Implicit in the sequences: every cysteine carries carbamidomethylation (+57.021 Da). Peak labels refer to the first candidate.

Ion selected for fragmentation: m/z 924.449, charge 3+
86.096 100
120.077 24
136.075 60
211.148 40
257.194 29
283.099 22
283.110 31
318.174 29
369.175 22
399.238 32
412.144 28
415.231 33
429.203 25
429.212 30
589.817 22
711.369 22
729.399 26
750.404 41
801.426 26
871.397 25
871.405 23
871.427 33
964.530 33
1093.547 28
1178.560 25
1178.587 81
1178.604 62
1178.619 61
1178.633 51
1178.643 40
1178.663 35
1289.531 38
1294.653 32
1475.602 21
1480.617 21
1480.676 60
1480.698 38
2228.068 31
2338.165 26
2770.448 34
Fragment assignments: {"y(4)": 429.212, "y(8)": 871.427, "y(11) +PPI": 1178.604, "y(11)²⁺": 589.817, "b(3) +RIE": 399.238, "b(7)": 801.426, "b(9) +YE": 1093.547, "b(13)": 1480.676, "y(22)-NH3²⁺": 1178.560, "L/I immonium": 86.096, "Y immonium": 136.075}
Best candidate: RIEMLSAYENSGELPPIPAHHPQQG, 90%
Theoretical neutral mass: 2770.3497 Da | Protein match: Ribose-5-phosphate isomerase B (SGL43_01615, A0ABN8UWB8)

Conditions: The biological source of the sample is Streptomyces globisporus. Conditions of this sample: strain: M1 (rhizosphere isolate); material: mycelium (intracellular proteins); time: 3 days; extract: tryptic/Lys-C peptides of TCA-precipitated protein. Peptides were produced with trypsin as the protease. Data acquired on TripleTOF 5600.